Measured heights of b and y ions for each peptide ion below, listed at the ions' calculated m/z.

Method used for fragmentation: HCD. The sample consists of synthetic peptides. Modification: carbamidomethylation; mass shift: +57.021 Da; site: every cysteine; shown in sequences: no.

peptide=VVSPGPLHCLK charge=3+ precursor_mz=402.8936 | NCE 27
147.1128	0.106 y1
199.1441	0.262 b2
260.1969	0.045 y2
279.1469	0.012 y4(2+)
286.1761	0.030 b3
335.6889	0.009 y5(2+)
384.2153	0.194 y6(2+)
412.7260	0.409 y7(2+)
420.2275	0.095 y3
440.2504	0.004 b5
461.2524	1.000 y8(2+)
504.7684	0.597 y9(2+)
554.3026	0.015 y10(2+)
557.2864	0.174 y4
670.3705	0.051 y5
767.4233	0.159 y6
824.4447	0.282 y7
921.4975	0.055 y8

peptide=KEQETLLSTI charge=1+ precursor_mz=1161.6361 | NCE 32
258.1448	0.163 b2
320.1816	0.030 y3
386.2034	0.216 b3
515.2460	0.288 b4
616.2937	0.392 b5
729.3777	0.873 b6
842.4618	1.000 b7
929.4938	0.396 b8
1030.5415	0.191 b9

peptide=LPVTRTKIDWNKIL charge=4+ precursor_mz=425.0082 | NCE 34
132.1019	1.000 y1
211.1441	0.147 b2
245.1860	0.455 y2
342.2098	0.378 b9(3+)
373.2809	0.281 y3
398.7556	0.305 b7(2+)
442.2506	0.271 b11(3+)
451.2607	0.039 y7(2+)
484.9489	0.541 b12(3+)
496.2962	0.118 y12(3+)
522.6436	0.043 b13(3+)
528.6471	0.271 y13(3+)
662.8723	0.117 b11(2+)
673.4032	0.078 y5
694.4064	0.120 y11(2+)
726.9197	0.176 b12(2+)
743.9407	0.105 y12(2+)
788.4301	0.052 y6
796.5040	0.254 b7

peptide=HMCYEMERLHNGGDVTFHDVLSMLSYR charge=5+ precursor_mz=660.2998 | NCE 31
175.1190	0.441 y1
269.1067	0.239 b2
269.6528	0.109 y4(2+)
338.1823	0.138 y2
425.2143	0.877 y3
463.1950	0.086 b10(3+)
501.2093	0.269 b11(3+)
520.2164	0.174 b12(3+)
538.2984	0.887 y4
539.2236	0.132 b13(3+)
577.5659	0.248 b14(3+)
610.8082	0.205 y10(2+)
625.7594	0.128 b9(2+)
644.2713	0.127 b16(3+)
669.3389	0.437 y5
694.2888	0.243 b10(2+)
734.8663	0.108 y12(2+)
756.3709	1.000 y6
777.3227	0.652 b19(3+)
810.3455	0.313 b20(3+)
865.8452	0.147 b14(2+)
869.4550	0.766 y7
968.5234	0.235 y8
1083.5503	0.262 y9

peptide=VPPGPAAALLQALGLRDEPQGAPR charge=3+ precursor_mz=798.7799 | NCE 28
175.1190	0.032 y1
197.1284	0.267 b2
351.2027	0.037 b4
569.8018	0.018 y10(2+)
598.3126	0.035 y11(2+)
625.3416	0.032 y6
654.8546	0.031 y12(2+)
690.3731	0.032 y13(2+)
754.3842	0.123 y7
754.4024	0.123 y14(2+)
810.9445	0.169 y15(2+)
867.4865	0.119 y16(2+)
903.0051	0.283 y17(2+)
938.5236	0.180 y18(2+)
974.0422	0.066 y19(2+)
1022.5685	0.156 y20(2+)
1051.0792	0.180 y21(2+)
1099.6056	1.000 y22(2+)

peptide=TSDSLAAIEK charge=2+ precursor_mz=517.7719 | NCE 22
147.1128	0.072 y1
189.0870	0.715 b2
276.1554	0.095 y2
304.1139	0.127 b3
389.2395	0.053 y3
391.1460	0.089 b4
460.2766	0.120 y4
504.2300	0.102 b5
531.3137	0.406 y5
575.2672	0.046 b6
644.3978	0.207 y6
646.3043	0.047 b7
731.4298	0.273 y7
759.3883	0.049 b8
846.4567	1.000 y8
933.4888	0.147 y9